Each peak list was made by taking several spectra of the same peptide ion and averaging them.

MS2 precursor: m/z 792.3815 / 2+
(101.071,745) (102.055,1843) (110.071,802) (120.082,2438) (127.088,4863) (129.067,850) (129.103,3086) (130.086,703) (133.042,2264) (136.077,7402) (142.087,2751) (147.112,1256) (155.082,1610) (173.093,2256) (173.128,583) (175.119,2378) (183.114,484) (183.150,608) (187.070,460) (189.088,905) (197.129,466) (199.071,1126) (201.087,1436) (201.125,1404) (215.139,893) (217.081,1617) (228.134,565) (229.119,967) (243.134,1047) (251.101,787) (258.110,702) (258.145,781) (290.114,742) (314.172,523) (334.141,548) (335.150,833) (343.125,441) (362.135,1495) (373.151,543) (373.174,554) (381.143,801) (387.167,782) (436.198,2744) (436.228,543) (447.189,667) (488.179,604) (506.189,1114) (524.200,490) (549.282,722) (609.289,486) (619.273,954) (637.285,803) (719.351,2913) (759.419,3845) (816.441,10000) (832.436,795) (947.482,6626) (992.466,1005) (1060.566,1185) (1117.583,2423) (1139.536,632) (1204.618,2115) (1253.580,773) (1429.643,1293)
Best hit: DTYSGLMGPLITC[Carbamidomethyl]R
Est. probability: 99%
Modifications: carbamidomethylation on C13
Calculated monoisotopic mass: 1582.7483 Da
Protein match: Ferroxidase HEPHL1 (HEPHL1, Q6MZM0)
Location: 895-908
Taxon: Homo sapiens
Order not fixed by the main ion series: D1-T2, P9-L10
Assigned peaks: 127.088 internal GP-CO, 133.042 imm. C(cam), 136.077 imm. Y, 155.082 internal GP, 175.119 y1, 189.088 a2, 197.129 internal IT-H2O, 199.071 b2-H2O, 215.139 internal IT, 217.081 b2, 251.101 internal YS, 258.145 internal SGL, 335.150 y2, 362.135 b3-H2O, 436.198 y3, 506.189 b5-H2O, 524.200 b5, 549.282 y4, 609.289 a6, 619.273 b6-H2O, 637.285 b6, 759.419 y6, 816.441 y7, 947.482 y8, 1060.566 y9, 1117.583 y10, 1204.618 y11

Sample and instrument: The sample was taken from Homo sapiens. Method used for fragmentation: HCD.